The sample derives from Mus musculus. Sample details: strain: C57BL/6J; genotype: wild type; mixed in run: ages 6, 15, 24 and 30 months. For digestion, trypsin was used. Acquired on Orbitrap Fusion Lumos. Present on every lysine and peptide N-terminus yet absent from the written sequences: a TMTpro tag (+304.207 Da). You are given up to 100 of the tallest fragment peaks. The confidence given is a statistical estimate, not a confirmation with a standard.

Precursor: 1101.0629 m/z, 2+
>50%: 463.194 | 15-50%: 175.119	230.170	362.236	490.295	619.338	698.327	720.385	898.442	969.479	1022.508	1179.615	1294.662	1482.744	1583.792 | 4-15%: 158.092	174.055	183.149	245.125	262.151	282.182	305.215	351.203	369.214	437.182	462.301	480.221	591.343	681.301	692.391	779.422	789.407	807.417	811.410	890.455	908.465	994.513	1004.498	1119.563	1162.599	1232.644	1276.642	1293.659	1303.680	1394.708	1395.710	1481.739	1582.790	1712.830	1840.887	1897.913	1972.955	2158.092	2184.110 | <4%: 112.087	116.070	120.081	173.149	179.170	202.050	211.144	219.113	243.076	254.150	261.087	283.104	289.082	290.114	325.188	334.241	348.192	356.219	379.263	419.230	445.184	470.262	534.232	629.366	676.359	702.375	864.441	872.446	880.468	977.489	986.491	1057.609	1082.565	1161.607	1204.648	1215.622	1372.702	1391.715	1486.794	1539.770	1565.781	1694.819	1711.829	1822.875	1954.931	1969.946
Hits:
* GQETSTNPIASIFAW(diox)SR (0.90)
Elemental formula: C90[13C]7H150N24[15N]2O32
Theoretical neutral mass: 2200.1085 Da
Bonds covered: 15 of 16
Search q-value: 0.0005
Species: Mus musculus
Precursor neutral mass: 2200.111 Da
Stretches of unproven order: F13-A14
Annotated peaks: 175.119 is y1; 262.151 is y2; 480.221 is y3; 698.327 is y5; 811.410 is y6; 898.442 is y7; 969.479 is y8; 1082.565 is y9; 1179.615 is y10; 1293.659 is y11; 1394.708 is y12; 1481.739 is y13; 1582.790 is y14; 1711.829 is y15; 362.236 is b1; 490.295 is b2; 619.338 is b3; 720.385 is b4; 807.417 is b5; 908.465 is b6; 1022.508 is b7; 1119.563 is b8; 1232.644 is b9; 1303.680 is b10; 158.092 is y1-NH3; 245.125 is y2-NH3; 463.194 is y3-NH3; 534.232 is y4-NH3; 681.301 is y5-NH3; 1161.607 is y10-H2O; 1162.599 is y10-NH3; 1276.642 is y11-NH3; 1822.875 is y16-NH3; 702.375 is b4-H2O; 789.407 is b5-H2O; 890.455 is b6-H2O; 1004.498 is b7-H2O; 1215.622 is b9-NH3; 1372.702 is b11-H2O; 334.241 is a1; 462.301 is a2; 591.343 is a3; 692.391 is a4; 779.422 is a5; 880.468 is a6; 994.513 is a7; 1204.648 is a9; 183.149 is int PI-CO; 211.144 is int PI; 219.113 is int FA; 282.182 is int PIA; 290.114 is int AW(diox); 325.188 is int NPI; 348.192 is int SIF; 369.214 is int PIAS; 419.230 is int ASIF; 437.182 is int FAW(diox); 629.366 is int PIASIF; 112.087 is imm. R-NH3; 120.081 is imm. F; 305.215 is cleaved tag